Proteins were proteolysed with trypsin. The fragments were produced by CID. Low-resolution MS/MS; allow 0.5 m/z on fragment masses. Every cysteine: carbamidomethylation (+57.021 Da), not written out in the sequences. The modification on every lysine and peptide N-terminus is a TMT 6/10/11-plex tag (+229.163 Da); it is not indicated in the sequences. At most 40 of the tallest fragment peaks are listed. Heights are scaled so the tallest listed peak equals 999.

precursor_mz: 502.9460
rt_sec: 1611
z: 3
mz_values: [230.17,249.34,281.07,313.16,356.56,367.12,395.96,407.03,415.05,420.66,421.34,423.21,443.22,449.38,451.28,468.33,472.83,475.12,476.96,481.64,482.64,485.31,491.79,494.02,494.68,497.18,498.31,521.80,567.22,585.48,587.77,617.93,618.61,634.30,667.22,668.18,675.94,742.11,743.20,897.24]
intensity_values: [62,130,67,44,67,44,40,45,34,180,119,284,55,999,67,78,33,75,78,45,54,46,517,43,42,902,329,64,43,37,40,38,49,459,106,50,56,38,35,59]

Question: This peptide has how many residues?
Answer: Peptide length = 12 residues.

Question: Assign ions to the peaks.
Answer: 497.18 (y(4)) | 249.34 (y(4)^2+) | 667.22 (y(6)) | 367.12 (b(1)) | 567.22 (b(3)) | 420.66 (b(6)^2+) | 897.24 (b(7)) | 449.38 (b(7)^2+) | 498.31 (y(4) iso1) | 668.18 (y(6) iso1)

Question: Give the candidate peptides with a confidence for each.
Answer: HLSSGEGLPQPR
Confidence: 0.99
Next best: none found

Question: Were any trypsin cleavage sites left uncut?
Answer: None.

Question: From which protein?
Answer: Neural proliferation differentiation and control protein 1 (Npdc1, Q64322), residues 83 to 94.